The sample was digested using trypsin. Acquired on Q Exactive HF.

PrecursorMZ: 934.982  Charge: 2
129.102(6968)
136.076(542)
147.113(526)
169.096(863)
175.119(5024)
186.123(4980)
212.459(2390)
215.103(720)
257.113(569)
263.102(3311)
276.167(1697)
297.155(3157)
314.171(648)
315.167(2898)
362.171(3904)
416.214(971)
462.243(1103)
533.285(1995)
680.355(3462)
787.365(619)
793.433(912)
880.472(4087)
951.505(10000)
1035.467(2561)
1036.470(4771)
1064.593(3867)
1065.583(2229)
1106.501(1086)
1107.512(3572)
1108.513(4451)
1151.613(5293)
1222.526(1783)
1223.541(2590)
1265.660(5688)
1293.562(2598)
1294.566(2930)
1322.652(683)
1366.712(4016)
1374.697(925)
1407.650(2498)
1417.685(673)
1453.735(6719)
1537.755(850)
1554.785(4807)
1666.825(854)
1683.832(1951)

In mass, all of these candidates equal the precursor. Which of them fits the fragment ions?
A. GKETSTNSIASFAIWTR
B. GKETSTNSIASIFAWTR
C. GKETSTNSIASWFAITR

Chosen: B (GKETSTNSIASIFAWTR).

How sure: very high, 99%
Assigned peaks: 169.096 [b_2-NH3], 175.119 [y_1], 186.123 [b_2], 276.167 [y_2], 297.155 [b_3-H2O], 315.167 [b_3], 416.214 [b_4], 462.243 [y_3], 533.285 [y_4], 680.355 [y_5], 787.365 [b_8-H2O], 793.433 [y_6], 880.472 [y_7], 951.505 [y_8], 1064.593 [y_9], 1151.613 [y_10], 1265.660 [y_11], 1366.712 [y_12], 1453.735 [y_13], 1537.755 [y_14-NH3], 1554.785 [y_14], 1666.825 [y_15-NH3], 1683.832 [y_15]